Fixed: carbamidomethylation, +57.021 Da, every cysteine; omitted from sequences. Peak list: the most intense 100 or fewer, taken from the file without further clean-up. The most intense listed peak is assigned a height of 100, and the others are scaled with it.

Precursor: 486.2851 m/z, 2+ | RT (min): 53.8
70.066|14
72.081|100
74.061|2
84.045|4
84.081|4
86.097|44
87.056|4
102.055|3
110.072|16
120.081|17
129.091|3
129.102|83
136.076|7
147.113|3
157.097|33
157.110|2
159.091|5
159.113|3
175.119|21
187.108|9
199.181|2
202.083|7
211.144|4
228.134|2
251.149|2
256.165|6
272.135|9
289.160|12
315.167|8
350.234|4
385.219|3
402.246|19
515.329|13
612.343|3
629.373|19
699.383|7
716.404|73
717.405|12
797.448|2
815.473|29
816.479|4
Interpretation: GVVSNLLNR (prob. 99%)
Mods: none; Molecular formula: C41H74N14O13; Precursor mass error: -0.3 ppm; Cleavages seen: 7 of 8; Source protein: Granulins domain-containing protein (DPMN_059675, A0A9D4C4F7); Residues the ladder does not order: G1-V2
Fragment assignments: 72.08 imm V, 86.10 imm L/I, 87.06 imm N, 129.10 a2, 157.10 b2, 157.11 y1-H2O, 159.11 int VS-CO, 175.12 y1, 187.11 int VS, 202.08 int SN, 228.13 int NL, 256.17 b3, 272.14 y2-NH3, 289.16 y2, 315.17 int SNL, 385.22 y3-NH3, 402.25 y3, 515.33 y4, 612.34 y5-NH3, 629.37 y5, 699.38 y6-NH3, 716.40 y6, 717.41 y6 isotope, 797.45 b8, 815.47 y7, 816.48 y7 isotope

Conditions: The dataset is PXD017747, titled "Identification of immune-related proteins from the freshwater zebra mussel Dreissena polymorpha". Organism(s): Dreissena polymorpha. Enzyme used for proteolysis: trypsin. The mass spectrometer used for acquisition was Q Exactive HF.